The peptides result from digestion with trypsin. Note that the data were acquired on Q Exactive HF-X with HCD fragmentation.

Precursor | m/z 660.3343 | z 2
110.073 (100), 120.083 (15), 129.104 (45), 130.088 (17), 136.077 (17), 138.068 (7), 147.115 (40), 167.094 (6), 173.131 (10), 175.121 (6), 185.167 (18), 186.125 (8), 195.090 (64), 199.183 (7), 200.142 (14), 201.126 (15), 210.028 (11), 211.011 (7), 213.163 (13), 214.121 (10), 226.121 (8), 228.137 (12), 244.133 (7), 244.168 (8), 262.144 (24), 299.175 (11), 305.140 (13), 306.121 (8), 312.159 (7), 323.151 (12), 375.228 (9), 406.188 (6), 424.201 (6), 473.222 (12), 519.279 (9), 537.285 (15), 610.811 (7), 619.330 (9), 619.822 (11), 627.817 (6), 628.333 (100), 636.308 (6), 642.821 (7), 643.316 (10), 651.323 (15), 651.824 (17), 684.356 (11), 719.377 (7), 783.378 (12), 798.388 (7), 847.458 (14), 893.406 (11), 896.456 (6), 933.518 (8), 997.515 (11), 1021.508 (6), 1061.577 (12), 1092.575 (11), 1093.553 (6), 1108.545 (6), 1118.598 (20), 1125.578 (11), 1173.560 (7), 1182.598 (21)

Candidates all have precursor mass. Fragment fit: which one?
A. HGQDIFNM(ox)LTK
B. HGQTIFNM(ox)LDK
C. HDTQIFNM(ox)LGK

B (HGQTIFNM(ox)LDK). b and y ions with a match: 6 for A, 14 for B and 2 for C.

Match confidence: 99%
Peaks accounted for: H immonium = 110.073, F immonium = 120.083, y1-H2O = 129.104, y1-NH3 = 130.088, y1 = 147.115, a2 = 167.094, b2 = 195.090, y2-H2O = 244.133, y2 = 262.144, b3-H2O = 305.140, b3-NH3 = 306.121, b3 = 323.151, y3 = 375.228, b4-H2O = 406.188, b4 = 424.201, b8++ = 473.222, b5-H2O = 519.279, b5 = 537.285, precursor-CH4SO++ = 628.333, y5 = 636.308, precursor-H2O++ = 651.323, precursor-NH3++ = 651.824, b6 = 684.356, y6-CH4SO = 719.377, y6 = 783.378, y8-CH4SO = 933.518, y8 = 997.515, y9-CH4SO = 1061.577, y9-NH3 = 1108.545, y10-CH4SO = 1118.598, y9 = 1125.578, b10 = 1173.560, y10 = 1182.598